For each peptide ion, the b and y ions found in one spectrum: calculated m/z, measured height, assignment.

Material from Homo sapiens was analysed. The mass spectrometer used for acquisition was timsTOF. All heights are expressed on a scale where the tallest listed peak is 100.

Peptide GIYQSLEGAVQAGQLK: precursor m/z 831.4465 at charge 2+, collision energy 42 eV
445.277   100 "y4"
462.235   23 "b4"
516.314   53 "y5"
644.373   58 "y6"
662.351   33 "b6"
743.441   24 "y7"
791.393   36 "b7"
814.478   16 "y8"
871.500   34 "y9"
1000.542   40 "y10"
1018.520   16 "b10"
1113.626   6 "y11"
1200.658   23 "y12"

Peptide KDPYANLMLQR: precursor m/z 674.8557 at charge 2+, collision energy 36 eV
416.262   100 "y3"
547.302   63 "y4"
774.429   60 "y6"
802.409   65 "b7"
845.466   90 "y7"
1008.530   31 "y8"
1105.582   74 "y9"
1220.609   53 "y10"

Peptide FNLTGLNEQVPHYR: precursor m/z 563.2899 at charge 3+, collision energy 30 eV
262.119   15 "b2"
338.182   15 "y2"
375.203   7 "b3"
464.735   11 "y7^2"
475.241   16 "y3"
476.250   8 "b4"
521.757   5 "y8^2"
533.272   2 "b5"
572.294   100 "y4"
578.299   16 "y9^2"
606.810   17 "y10^2"
646.356   3 "b6"
657.333   22 "y11^2"
671.362   26 "y5"
713.875   14 "y12^2"
760.399   8 "b7"
799.421   7 "y6"
889.441   5 "b8"
928.464   9 "y7"
1042.506   8 "y8"
1155.591   3 "y9"
1212.612   7 "y10"
1213.621   4 "b11"
1426.744   3 "y12"

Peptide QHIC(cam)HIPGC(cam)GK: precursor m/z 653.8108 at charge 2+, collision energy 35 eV
364.165   15 "y3"
518.239   100 "y5"
539.240   12 "b4"
676.298   28 "b5"
768.382   12 "y7"
789.382   30 "b6"
886.435   17 "b7"
928.413   42 "y8"
1041.497   26 "y9"

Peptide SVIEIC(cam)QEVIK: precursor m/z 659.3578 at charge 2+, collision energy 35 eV
300.192   56 "b3"
429.234   72 "b4"
488.308   54 "y4"
616.366   31 "y5"
702.349   62 "b6"
776.397   89 "y6"
830.408   18 "b7"
889.481   86 "y7"
1018.524   50 "y8"
1131.608   100 "y9"

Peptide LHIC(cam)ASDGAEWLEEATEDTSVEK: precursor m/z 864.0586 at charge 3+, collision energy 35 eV
276.155   55 "y2"
404.190   60 "y7^2"
462.256   38 "y4"
490.233   28 "y9^2"
524.265   21 "b4"
563.304   22 "y5"
619.275   100 "y11^2"
620.774   53 "b11^2"
675.817   58 "y12^2"
677.316   51 "b12^2"
678.330   13 "y6"
682.334   25 "b6"
741.838   42 "b13^2"
797.361   55 "b7"
806.359   51 "b14^2"
807.373   27 "y7"
841.878   49 "b15^2"
854.383   29 "b8"
892.401   43 "b16^2"
908.421   43 "y8"
925.420   19 "b9"
979.458   38 "y9"
1054.462   28 "b10"
1064.960   23 "b19^2"
1108.476   70 "b20^2"
1108.500   52 "y10"
1237.543   65 "y11"
1240.542   73 "b11"
1350.627   27 "y12"
1353.626   22 "b12"

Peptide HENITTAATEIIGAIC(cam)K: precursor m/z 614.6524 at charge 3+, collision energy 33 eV
307.143   100 "y2"
381.152   40 "b3"
384.188   13 "b7^2"
420.228   52 "y3"
470.230   100 "b9^2"
491.265   22 "y4"
494.236   58 "b4"
548.286   65 "y5"
661.370   99 "y6"
696.331   53 "b6"
767.368   60 "b7"
768.407   64 "b15^2"
774.454   49 "y7"
838.405   88 "b8"
939.453   49 "b9"
1004.544   49 "y9"
1068.496   20 "b10"
1075.582   51 "y10"

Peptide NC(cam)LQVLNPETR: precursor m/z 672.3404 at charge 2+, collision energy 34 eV
275.081   76 "b2"
388.165   42 "b3"
405.209   47 "y3"
502.262   44 "y4"
516.224   79 "b4"
615.292   71 "b5"
616.305   82 "y5"
728.376   55 "b6"
729.389   95 "y6"
828.457   55 "y7"
939.472   49 "b8"
956.516   100 "y8"
1069.600   39 "y9"

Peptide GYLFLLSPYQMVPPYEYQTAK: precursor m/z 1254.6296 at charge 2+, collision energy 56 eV
334.176   27 "b3"
447.256   75 "y4"
481.245   96 "b4"
594.329   88 "b5"
707.413   72 "b6"
739.362   74 "y6"
794.445   83 "b7"
999.478   67 "y8"
1096.531   100 "y9"
1412.728   22 "b12"

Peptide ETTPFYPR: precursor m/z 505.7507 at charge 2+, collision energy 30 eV
272.172   15 "y2"
435.235   100 "y3"
582.303   43 "y4"
679.356   53 "y5"
780.404   56 "y6"
881.452   41 "y7"

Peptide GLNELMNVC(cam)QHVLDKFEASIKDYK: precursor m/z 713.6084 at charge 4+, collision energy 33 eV
285.156   36 "b3"
310.176   42 "y2"
414.198   10 "b4"
527.282   32 "b5"
553.298   60 "y4"
614.832   60 "y10^2"
666.382   28 "y5"
672.346   81 "y11^2"
753.414   47 "y6"
824.451   100 "y7"
846.951   45 "y14^2"
876.432   32 "b15^2"
910.981   53 "y15^2"
953.494   26 "y8"
990.996   37 "y16^2"
1097.552   51 "y18^2"
1395.651   7 "b12"

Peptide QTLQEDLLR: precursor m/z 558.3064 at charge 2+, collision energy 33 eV
288.203   29 "y2"
343.198   30 "b3"
401.287   29 "y3"
516.314   26 "y4"
600.299   48 "b5"
645.357   58 "y5"
773.415   61 "y6"
886.499   100 "y7"
987.547   13 "y8"